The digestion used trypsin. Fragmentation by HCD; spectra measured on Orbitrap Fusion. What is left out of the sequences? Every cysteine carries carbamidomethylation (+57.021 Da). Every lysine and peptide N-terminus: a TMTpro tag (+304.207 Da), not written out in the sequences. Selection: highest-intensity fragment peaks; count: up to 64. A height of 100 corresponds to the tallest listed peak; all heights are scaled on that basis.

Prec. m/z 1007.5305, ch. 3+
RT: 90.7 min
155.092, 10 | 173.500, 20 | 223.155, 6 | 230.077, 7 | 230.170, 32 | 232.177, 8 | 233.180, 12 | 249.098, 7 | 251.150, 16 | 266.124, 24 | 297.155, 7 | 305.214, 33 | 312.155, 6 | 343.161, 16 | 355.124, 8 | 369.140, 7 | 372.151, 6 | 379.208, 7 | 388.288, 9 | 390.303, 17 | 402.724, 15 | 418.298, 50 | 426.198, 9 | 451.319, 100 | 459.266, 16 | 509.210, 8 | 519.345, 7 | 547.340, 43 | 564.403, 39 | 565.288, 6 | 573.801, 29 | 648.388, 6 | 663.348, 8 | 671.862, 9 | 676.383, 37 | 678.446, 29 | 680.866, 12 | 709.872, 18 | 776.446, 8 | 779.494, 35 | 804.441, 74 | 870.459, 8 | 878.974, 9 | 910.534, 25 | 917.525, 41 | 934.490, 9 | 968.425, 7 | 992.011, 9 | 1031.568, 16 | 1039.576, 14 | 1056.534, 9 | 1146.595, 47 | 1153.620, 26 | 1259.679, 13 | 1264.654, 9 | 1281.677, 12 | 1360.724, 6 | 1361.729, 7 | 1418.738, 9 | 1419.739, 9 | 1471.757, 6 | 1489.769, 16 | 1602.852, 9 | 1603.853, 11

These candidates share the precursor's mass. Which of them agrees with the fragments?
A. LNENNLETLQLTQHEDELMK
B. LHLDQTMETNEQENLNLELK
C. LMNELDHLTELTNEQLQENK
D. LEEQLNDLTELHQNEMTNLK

Result: D, LEEQLNDLTELHQNEMTNLK.

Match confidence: almost certain
Interpreted peaks: y1 +K 451.319; y2 +L 564.403; y3 +N 678.446; y4 +T 779.494; y5 +M 910.534; y6 +E 1039.576; y7 +N 1153.620; y8 +Q 1281.677; y9 +H 1418.738; y9^2 709.872; b1 +L 418.298; b2 +E 547.340; b3 +E 676.383; b4 +Q 804.441; b5 +L 917.525; b6 +N 1031.568; b7 +D 1146.595; b8 +L 1259.679; b9 +T 1360.724; b10 +E 1489.769; b11 +L 1602.852; b12^2 +H 870.459; b13^2 +Q 934.490; y8-17 1264.654; b10-18 1471.757; a1 390.303; a2 519.345; a3 648.388; a4 776.446; int LH-28 223.155; int ND 230.077; int LH 251.150; int HQ 266.124; int LND 343.161; int QNE 372.151; int LHQ 379.208; int HQNE 509.210; cleaved tag 305.214; b9 M+1 1361.729; y9 M+1 1419.739; b11 M+1 1603.853